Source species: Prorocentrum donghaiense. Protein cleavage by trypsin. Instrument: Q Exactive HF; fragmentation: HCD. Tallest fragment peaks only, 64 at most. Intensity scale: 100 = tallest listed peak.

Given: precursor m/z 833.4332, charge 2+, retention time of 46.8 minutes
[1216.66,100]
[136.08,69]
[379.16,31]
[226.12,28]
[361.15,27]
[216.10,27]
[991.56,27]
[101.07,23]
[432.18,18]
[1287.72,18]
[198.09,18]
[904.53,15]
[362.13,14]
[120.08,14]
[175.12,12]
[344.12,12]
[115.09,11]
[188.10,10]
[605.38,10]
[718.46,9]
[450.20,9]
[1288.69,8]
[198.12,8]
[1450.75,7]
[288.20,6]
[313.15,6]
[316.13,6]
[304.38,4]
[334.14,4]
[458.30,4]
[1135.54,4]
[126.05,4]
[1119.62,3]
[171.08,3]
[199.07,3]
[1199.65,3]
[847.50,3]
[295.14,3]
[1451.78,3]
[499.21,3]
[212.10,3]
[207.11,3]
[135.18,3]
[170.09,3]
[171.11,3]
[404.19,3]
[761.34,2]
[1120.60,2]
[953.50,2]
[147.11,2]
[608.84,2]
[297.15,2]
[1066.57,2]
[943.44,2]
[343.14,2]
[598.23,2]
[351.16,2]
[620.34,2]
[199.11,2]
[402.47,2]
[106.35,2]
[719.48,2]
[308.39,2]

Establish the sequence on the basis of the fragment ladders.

Charge 2+ and m/z 833.4332 put the neutral mass of the precursor at 1664.852 Da.

y-ion series, C-terminus onward, starting at 19.018 (water plus a proton):
y1 175.12: +156.10 = R
y2 288.20: +113.08 = L/I
y4 458.30: +170.10 = a gap that may be A + V, or G + L/I (this step gives no order)
y5 605.38: +147.08 = F
y6 718.46: +113.08 = L/I
y7 847.50: +129.04 = E
y9 991.56: +144.06 = a gap that may be G + S (this step gives no order)
y10 1119.62: +128.06 = Q
y11 1216.66: +97.04 = P
Gap between the last y ion and the whole peptide (MH+): 449.20 = residues not identified by this step

For the b series, read from the N-terminus and start from a proton (1.007):
b2 216.10: +215.09 = a gap that may be N + T, or Q + S (this step gives no order)
b3 379.16: +163.06 = Y
b4 450.20: +71.04 = A

The steps fix (215.09 Da)YAPQ(144.06 Da)ELF(170.10 Da)LR, where a mass stands for residues that they leave open. L = Leu or Ile.

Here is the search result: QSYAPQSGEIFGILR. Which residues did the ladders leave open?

215.09 Da is QS, whose residues add up to 215.091.
144.06 Da is SG, whose residues add up to 144.053.
170.10 Da is GI, whose residues add up to 170.106.
The whole peptide comes to 1664.852 Da, against 1664.852 measured.

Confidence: confident, 99%
Identified fragments: 1216.66 y_11 | 136.08 imm. Y | 379.16 b_3 | 226.12 internal-PQ | 361.15 b_3-H2O | 216.10 b_2 | 991.56 y_9 | 101.07 a_1 | 432.18 b_4-H2O | 198.09 b_2-H2O | 362.13 b_3-NH3 | 120.08 imm. F | 175.12 y_1 | 188.10 a_2 | 605.38 y_5 | 718.46 y_6 | 450.20 b_4 | 198.12 internal-PQ-CO | 288.20 y_2 | 313.15 internal-PQS | 458.30 y_4 | 1119.62 y_10 | 199.07 b_2-NH3 | 1199.65 y_11-NH3 | 847.50 y_7 | 295.14 internal-PQS-H2O | 499.21 internal-PQSGE | 171.11 internal-GI | 608.84 y_11++